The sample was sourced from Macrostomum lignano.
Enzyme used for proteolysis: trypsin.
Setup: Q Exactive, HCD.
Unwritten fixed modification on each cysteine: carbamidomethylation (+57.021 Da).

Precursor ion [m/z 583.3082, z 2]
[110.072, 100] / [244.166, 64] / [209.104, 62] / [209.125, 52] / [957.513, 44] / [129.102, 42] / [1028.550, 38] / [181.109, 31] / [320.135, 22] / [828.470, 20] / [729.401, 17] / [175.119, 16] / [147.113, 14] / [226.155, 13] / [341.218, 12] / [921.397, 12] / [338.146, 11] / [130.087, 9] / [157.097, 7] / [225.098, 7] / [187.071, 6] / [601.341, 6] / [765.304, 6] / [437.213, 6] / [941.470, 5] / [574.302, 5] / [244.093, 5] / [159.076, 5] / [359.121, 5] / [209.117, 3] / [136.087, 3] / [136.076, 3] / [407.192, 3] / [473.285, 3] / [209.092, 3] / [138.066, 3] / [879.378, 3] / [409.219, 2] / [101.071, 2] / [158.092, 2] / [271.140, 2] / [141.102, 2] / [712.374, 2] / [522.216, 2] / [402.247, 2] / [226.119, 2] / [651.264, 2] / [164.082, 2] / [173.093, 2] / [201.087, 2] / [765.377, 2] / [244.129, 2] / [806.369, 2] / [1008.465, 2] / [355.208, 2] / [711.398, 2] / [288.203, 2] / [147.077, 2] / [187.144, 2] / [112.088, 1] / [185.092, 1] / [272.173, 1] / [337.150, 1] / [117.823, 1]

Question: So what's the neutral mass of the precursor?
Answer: 1164.602 Da, i.e. (m/z − 1.00728) × 2.

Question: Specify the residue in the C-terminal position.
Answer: That is arginine (R).

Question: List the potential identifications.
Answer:
1. HAEVQQANLR (0.99)

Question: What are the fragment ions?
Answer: 101.07 = imm Q; 110.07 = imm H; 112.09 = imm R-NH3; 158.09 = y1-NH3; 173.09 = internal-AE-CO; 175.12 = y1; 181.11 = a2; 201.09 = internal-AE; 209.10 = b2; 288.20 = y2; 320.14 = b3-H2O; 338.15 = b3; 402.25 = y3; 409.22 = a4; 437.21 = b4; 473.29 = y4; 574.30 = precursor-H2O++; 601.34 = y5; 712.37 = y6-NH3; 729.40 = y6; 828.47 = y7; 957.51 = y8; 1028.55 = y9

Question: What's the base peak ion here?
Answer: m/z 110.072 = imm H; the immonium ion of histidine.

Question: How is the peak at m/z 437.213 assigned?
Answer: The m/z 437.213 peak is b4, meaning the first 4 residues (HAEV), charge 1+.

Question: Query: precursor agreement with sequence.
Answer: The calculated value is m/z 583.3073, and the resulting error is +1.6 ppm.